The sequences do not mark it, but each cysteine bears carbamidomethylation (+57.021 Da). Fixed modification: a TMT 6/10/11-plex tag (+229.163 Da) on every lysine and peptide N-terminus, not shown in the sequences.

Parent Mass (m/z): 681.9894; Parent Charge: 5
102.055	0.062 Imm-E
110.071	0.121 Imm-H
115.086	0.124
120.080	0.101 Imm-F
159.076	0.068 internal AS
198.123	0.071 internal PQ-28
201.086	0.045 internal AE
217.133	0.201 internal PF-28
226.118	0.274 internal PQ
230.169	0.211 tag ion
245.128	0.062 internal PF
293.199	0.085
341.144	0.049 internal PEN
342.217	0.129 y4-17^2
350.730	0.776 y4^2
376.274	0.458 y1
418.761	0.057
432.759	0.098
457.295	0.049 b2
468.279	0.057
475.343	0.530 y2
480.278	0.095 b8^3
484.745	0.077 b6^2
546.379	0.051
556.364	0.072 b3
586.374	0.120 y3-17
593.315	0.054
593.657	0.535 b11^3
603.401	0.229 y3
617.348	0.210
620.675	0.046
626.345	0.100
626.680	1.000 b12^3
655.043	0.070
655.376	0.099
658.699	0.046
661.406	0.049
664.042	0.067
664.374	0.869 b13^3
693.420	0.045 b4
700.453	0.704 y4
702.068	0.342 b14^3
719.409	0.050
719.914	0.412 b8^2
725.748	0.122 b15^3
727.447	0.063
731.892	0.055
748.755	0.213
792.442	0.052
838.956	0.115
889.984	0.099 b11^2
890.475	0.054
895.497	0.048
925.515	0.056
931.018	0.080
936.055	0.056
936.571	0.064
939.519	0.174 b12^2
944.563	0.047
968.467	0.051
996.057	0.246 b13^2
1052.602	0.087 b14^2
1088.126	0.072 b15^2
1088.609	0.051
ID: NIVHCDLKPENVLLASAEPFPQVK
Match probability: 0.99
Runners-up: none
Elemental formula: C146[13C]12H256N35[15N]3O42S
Monoisotopic mass: 3404.9099 Da
Precursor error: +0.2 ppm
Share of listed intensity explained: 79%
Backbone bonds with an ion: 14 of 23
Source protein: Serine/threonine-protein kinase (PRKD3, E1C6T4)
Protein's organism: Gallus gallus
Neutral mass: 3404.911 Da
Residues whose order the peaks leave open: N1-I2, C5-D6, L7-K8, P9-N11, S16-F20

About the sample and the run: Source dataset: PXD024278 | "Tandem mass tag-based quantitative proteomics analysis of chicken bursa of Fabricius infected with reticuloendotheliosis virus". The sample analysed here came from Gallus gallus. Recorded for this sample: strain: specific-pathogen-free chicken; material: bursa of Fabricius; fraction: 8. The peptides come from proteins digested with trypsin. Fragment spectra were generated by HCD and measured on Q Exactive Plus.